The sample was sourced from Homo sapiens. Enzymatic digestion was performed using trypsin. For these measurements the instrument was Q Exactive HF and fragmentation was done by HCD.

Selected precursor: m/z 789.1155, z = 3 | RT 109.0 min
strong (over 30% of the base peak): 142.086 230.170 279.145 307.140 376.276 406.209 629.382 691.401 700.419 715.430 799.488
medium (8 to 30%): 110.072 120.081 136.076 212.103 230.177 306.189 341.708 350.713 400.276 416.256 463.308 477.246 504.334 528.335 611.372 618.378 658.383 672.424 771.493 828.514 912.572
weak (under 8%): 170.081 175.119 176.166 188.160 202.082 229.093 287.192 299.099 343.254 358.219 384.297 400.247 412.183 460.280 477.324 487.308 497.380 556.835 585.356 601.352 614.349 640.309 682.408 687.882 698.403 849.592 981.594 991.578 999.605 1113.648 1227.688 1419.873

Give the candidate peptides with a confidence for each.
[+229.1629]-GLQTAVLSNNFYLPNQK[+229.1629]
Certainty: high

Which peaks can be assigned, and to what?
715.430: y4
700.419: b5
799.488: b6
230.170: cleaved tag
376.276: y1
629.382: b4
120.081: imm(F)
912.572: b7
618.378: y3
504.334: y2
528.335: b3
136.076: imm(Y)
828.514: y5
672.424: a5
212.103: int PN
400.276: b2
771.493: a6
611.372: b4-H2O
682.408: b5-H2O
358.219: y4²⁺
999.605: b8
991.578: y6
601.352: y3-NH3
487.308: y2-NH3
698.403: y4-NH3
202.082: int SN
287.192: b1
229.093: int NN
1227.688: b10
981.594: b8-H2O
1113.648: b9

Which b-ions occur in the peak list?
b1, b2, b3, b4, b5, b6, b7, b8, b9 and b10.

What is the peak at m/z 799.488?
That's b6 at m/z 799.488, in other words the first 6 residues (GLQTAV), charge 1+.